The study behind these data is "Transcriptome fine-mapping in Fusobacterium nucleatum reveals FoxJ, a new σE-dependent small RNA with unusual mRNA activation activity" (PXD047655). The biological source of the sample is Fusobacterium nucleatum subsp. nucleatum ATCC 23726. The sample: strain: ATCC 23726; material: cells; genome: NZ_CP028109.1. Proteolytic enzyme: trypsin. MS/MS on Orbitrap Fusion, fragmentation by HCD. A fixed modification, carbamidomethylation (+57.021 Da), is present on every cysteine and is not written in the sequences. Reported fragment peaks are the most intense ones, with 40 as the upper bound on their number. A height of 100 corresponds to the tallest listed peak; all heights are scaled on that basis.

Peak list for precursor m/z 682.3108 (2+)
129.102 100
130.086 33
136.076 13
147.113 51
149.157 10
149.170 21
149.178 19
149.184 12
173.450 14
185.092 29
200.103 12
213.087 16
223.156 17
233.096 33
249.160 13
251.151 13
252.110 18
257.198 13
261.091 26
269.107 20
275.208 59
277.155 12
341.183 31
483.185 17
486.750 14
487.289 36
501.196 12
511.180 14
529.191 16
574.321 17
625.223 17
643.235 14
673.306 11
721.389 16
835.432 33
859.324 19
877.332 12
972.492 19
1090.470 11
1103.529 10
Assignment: EMMHNFSPDKK, 99%
Monoisotopic mass: 1362.6060 Da
Error: +0.7 ppm
Intensity explained: 79%
Cleavages seen: 8 of 10
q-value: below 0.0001
Protein match: Adenylosuccinate lyase (purB, D5RBX9)
Location: 18-28
Identified fragments:
129.102  y1-H2O
130.086  y1-NH3
147.113  y1
185.092  int SP
213.087  int PD
233.096  a2
252.110  int HN
257.198  y2-H2O
261.091  b2
269.107  int MH
275.208  y2
341.183  int PDK
486.750  y8(2+)
487.289  y4
501.196  a4
511.180  b4-H2O
529.191  b4
574.321  y5
625.223  b5-H2O
643.235  b5
673.306  precursor-H2O(2+)
721.389  y6
835.432  y7
859.324  b7-H2O
877.332  b7
972.492  y8
1103.529  y9